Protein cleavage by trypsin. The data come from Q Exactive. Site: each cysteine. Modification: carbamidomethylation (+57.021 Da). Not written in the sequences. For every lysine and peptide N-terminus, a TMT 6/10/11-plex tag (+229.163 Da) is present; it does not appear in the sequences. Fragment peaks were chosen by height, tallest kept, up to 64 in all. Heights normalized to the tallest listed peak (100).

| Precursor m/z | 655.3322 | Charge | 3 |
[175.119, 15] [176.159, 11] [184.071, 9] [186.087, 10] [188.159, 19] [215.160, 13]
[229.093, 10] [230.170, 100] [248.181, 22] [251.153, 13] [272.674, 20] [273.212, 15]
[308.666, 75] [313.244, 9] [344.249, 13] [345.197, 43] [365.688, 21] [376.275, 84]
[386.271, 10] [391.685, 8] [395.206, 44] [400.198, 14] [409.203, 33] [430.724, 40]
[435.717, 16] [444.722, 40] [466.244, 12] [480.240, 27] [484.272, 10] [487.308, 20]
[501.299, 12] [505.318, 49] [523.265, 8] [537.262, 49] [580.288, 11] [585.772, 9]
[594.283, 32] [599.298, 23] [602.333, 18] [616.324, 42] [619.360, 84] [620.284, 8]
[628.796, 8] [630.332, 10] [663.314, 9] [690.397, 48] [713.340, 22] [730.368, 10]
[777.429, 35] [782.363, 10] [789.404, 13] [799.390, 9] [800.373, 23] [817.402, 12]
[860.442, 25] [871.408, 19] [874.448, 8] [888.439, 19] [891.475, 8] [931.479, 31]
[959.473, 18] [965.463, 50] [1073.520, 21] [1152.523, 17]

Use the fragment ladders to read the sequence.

Precursor record: m/z 655.3322 | charge 3+ | neutral mass 1962.975 Da.

y series, read from the C-terminus, starting from water plus a proton (19.018):
y1 376.275: +357.257 = K(+229.16)
y2 505.318: +129.043 = E
y3 619.360: +114.042 = N
y4 690.397: +71.037 = A
y5 777.429: +87.032 = S
y6 891.475: +114.046 = N
From the last y ion up to MH+: 1072.51 = an unread stretch

b series read N-terminus first; origin at a proton (1.007):
b1 386.271: +385.264 = R with the terminal +229.16
b2 501.299: +115.028 = D
b3 616.324: +115.025 = D
b4 730.368: +114.044 = N
b5 817.402: +87.034 = S
b6 888.439: +71.037 = A
b7 959.473: +71.034 = A
b8 1073.520: +114.047 = N

Match: RDDNSAANNSANEK, calculated mass 1962.976 Da.

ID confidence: 0.99
Labelled peaks: 230.170 (whole tag), 619.360 (y3), 376.275 (y1), 308.666 (b3++), 537.262 (b8++), 505.318 (y2), 690.397 (y4), 616.324 (b3), 444.722 (b6++), 777.429 (y5), 409.203 (b5++), 594.283 (b9++), 931.479 (a7), 480.240 (b7++), 860.442 (a6), 599.298 (b3-NH3), 800.373 (b5-NH3), 713.340 (b4-NH3), 1073.520 (b8), 365.688 (b4++), 487.308 (y2-H2O), 888.439 (b6), 871.408 (b6-NH3), 602.333 (y3-NH3), 959.473 (b7), 435.717 (b6-H2O++), 400.198 (b5-H2O++), 251.153 (b2++), 789.404 (a5), 817.402 (b5), 501.299 (b2), 730.368 (b4), 386.271 (b1), 484.272 (b2-NH3), 229.093 (int NN), 186.087 (int AN), 799.390 (b5-H2O), 585.772 (b9-NH3++), 628.796 (b10-H2O++), 874.448 (y6-NH3), 891.475 (y6)